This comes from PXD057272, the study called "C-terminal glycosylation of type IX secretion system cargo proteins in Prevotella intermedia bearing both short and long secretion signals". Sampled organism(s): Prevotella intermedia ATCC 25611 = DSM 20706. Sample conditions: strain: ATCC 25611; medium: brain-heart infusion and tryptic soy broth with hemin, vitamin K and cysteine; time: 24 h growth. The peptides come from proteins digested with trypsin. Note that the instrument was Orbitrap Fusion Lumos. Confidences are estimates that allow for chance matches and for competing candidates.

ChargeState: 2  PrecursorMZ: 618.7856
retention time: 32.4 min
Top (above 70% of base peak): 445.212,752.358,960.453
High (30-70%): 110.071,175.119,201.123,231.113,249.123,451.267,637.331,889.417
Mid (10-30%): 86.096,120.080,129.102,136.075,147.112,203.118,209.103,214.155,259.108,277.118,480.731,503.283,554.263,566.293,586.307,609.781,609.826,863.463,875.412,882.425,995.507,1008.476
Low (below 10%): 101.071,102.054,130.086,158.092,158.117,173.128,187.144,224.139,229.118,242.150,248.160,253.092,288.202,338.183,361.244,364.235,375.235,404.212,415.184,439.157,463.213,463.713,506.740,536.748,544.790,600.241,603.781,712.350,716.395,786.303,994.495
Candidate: [Acetyl]-SFAHDADLYR
Probability: 90%
Modifications: acetylation on the N-terminus | Formula: C55H77N15O18 | Theoretical neutral mass: 1235.5571 Da | Precursor error: -0.4 ppm | Matched intensity: 69% | Bonds covered: 9 of 9 | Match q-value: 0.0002 | Precursor neutral mass: 1235.557 Da | Order not fixed by the main ion series: none
Annotation:
L/I immonium 86.096
a1 102.054
H immonium 110.071
F immonium 120.080
Y immonium 136.075
y1-17 158.092
y1 175.119
internal DL-28 201.123
internal AH 209.103
internal DL 229.118
a2 249.123
internal HD 253.092
b2-18 259.108
b2 277.118
y2 338.183
internal DADL 415.184
internal HDAD 439.157
y7^2 445.212
y3 451.267
y8^2 480.731
y9^2 554.263
y4 566.293
b5 600.241
parent-18^2 609.781
y5 637.331
y6 752.358
b7 786.303
y7 889.417
y8 960.453